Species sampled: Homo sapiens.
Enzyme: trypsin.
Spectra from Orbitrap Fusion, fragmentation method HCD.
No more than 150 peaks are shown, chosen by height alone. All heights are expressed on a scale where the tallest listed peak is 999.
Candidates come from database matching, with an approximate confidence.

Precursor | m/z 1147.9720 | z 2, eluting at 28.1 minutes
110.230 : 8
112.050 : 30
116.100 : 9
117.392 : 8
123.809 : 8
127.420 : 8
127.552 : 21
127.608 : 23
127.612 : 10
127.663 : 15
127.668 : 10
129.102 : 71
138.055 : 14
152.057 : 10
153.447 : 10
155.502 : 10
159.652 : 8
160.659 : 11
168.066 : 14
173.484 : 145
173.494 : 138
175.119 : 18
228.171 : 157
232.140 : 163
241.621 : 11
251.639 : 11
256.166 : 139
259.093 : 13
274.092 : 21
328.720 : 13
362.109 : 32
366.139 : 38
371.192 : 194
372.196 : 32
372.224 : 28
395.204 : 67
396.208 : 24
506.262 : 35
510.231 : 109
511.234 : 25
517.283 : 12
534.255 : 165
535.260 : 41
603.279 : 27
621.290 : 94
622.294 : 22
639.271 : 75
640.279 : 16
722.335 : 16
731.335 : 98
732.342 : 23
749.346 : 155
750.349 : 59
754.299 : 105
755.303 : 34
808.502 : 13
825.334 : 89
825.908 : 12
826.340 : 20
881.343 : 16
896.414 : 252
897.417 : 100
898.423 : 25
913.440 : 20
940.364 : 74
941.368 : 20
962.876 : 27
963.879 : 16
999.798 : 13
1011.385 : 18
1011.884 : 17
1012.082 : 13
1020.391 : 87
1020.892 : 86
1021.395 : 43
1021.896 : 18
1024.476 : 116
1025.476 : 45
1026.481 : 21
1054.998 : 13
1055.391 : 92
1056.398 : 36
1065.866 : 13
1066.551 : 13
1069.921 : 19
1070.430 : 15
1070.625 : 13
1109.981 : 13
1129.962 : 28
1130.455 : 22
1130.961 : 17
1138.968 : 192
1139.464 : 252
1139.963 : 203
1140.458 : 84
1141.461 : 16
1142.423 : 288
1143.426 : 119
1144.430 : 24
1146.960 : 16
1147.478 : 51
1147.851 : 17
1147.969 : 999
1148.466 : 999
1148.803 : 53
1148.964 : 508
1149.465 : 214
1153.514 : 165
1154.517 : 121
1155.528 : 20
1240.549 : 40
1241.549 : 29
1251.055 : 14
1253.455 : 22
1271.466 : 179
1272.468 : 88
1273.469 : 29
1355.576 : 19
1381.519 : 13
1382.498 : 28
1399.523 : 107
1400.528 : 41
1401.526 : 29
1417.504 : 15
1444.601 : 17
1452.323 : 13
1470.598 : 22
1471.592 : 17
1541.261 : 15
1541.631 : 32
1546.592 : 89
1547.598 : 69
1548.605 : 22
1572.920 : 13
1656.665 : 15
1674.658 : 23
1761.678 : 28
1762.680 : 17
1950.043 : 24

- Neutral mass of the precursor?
  2293.929 Da, obtained as 2 × (m/z − 1.00728).

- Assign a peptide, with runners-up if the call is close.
  [Carbamidomethyl]-VVDYSQFQESDDADEDYGR
Conf.: 90%

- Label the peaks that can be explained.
  175.119 -> y1; 232.140 -> y2; 395.204 -> y3; 510.231 -> y4; 639.271 -> y5; 754.299 -> y6; 825.334 -> y7; 940.364 -> y8; 1055.391 -> y9; 1142.423 -> y10; 1271.466 -> y11; 1399.523 -> y12; 1546.592 -> y13; 1674.658 -> y14; 1761.678 -> y15; 881.343 -> y15 2+; 962.876 -> y16 2+; 1020.391 -> y17 2+; 1069.921 -> y18 2+; 256.166 -> b2; 371.192 -> b3; 534.255 -> b4; 621.290 -> b5; 749.346 -> b6; 896.414 -> b7; 1024.476 -> b8; 1153.514 -> b9; 1240.549 -> b10; 1355.576 -> b11; 1470.598 -> b12; 1541.631 -> b13; 1656.665 -> b14; 1253.455 -> y11-H2O; 1381.519 -> y12-H2O; 1382.498 -> y12-NH3; 1011.385 -> y17-H2O 2+; 603.279 -> b5-H2O; 731.335 -> b6-H2O; 129.102 -> a1; 228.171 -> a2; 506.262 -> a4; 1138.968 -> p-H2O 2+; 1147.969 -> p 2+; 372.196 -> b3 isotope; 396.208 -> y3 isotope; 511.234 -> y4 isotope; 535.260 -> b4 isotope; 622.294 -> b5 isotope; 640.279 -> y5 isotope; 732.342 -> b6-H2O isotope; 750.349 -> b6 isotope; 755.303 -> y6 isotope; 826.340 -> y7 isotope; 897.417 -> b7 isotope; 898.423 -> b7 2nd isotope; 941.368 -> y8 isotope; 1011.884 -> y17-H2O 2+ isotope; 1020.892 -> y17 2+ isotope; 1021.395 -> y17 2+ 2nd isotope; 1021.896 -> y17 2+ 3rd isotope; 1025.476 -> b8 isotope; 1026.481 -> b8 2nd isotope; 1056.398 -> y9 isotope; 1070.430 -> y18 2+ isotope; 1139.464 -> p-H2O 2+ isotope; 1139.963 -> p-H2O 2+ 2nd isotope; 1140.458 -> p-H2O 2+ 3rd isotope; 1143.426 -> y10 isotope; 1144.430 -> y10 2nd isotope; 1148.466 -> p 2+ isotope; 1148.964 -> p 2+ 2nd isotope; 1149.465 -> p 2+ 3rd isotope; 1154.517 -> b9 isotope; 1155.528 -> b9 2nd isotope; 1241.549 -> b10 isotope; 1272.468 -> y11 isotope; 1273.469 -> y11 2nd isotope; 1400.528 -> y12 isotope; 1401.526 -> y12 2nd isotope; 1471.592 -> b12 isotope; 1547.598 -> y13 isotope; 1548.605 -> y13 2nd isotope; 1762.680 -> y15 isotope

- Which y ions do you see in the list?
  y1, y2, y3, y4, y5, y6, y7, y8, y9, y10, y11, y12, y13, y14, y15, y16, y17 and y18.

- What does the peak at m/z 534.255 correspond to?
  The peak at m/z 534.255 is b4: the first 4 residues (VVDY), charge 1+.

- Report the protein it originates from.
  Nuclear ubiquitous casein and cyclin-dependent kinase substrate 1 (NUCKS1, Q9H1E3), residues 10 to 28.

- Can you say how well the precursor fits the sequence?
  Calculated m/z 1147.9696 implies an error of +2.1 ppm.